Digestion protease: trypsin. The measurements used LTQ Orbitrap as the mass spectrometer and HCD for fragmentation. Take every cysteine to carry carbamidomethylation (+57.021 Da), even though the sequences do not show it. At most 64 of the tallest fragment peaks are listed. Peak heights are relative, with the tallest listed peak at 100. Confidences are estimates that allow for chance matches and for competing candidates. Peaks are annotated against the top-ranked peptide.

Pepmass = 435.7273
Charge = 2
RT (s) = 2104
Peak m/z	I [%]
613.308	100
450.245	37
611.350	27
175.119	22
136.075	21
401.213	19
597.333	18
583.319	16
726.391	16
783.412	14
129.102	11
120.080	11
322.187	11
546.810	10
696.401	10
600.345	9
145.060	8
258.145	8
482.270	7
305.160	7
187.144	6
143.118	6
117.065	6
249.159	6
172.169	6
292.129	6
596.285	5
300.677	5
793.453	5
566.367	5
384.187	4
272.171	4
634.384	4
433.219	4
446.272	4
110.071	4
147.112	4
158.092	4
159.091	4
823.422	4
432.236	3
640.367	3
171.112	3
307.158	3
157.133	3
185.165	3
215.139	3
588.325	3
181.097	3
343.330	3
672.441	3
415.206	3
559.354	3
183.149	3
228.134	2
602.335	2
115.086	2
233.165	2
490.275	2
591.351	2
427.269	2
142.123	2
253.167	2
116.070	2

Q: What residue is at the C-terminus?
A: Arginine, i.e. R.

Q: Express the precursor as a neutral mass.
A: In daltons, 869.440, from (m/z − 1.00728) × 2.

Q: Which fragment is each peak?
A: y1 +R (175.119), y2 +F (322.187), y3 +Q (450.245), y4 +Y (613.308), y4 2+ (307.158), y5 +L (726.391), y6 +G (783.412), b2 +SG (145.060), b3 +L (258.145), y1-NH3 (158.092), y2-NH3 (305.160), y3-H2O (432.236), y3-NH3 (433.219), y4-NH3 (596.285), a2 (117.065), int. GL-CO (143.118), int. GL (171.112), int. YQ (292.129), imm(F) (120.080), imm(Y) (136.075)

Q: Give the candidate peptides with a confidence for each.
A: SGLYQFR
Probability correct: 99%
Other candidates: -

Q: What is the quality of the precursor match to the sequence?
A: Theoretical m/z = 435.7271, thus error = +0.6 ppm.

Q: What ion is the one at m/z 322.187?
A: You are looking at y2 at m/z 322.187, which corresponds to the last 2 residues (FR), charge 1+.

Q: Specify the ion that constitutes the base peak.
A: m/z 613.308 represents y4, namely the last 4 residues (YQFR), charge 1+.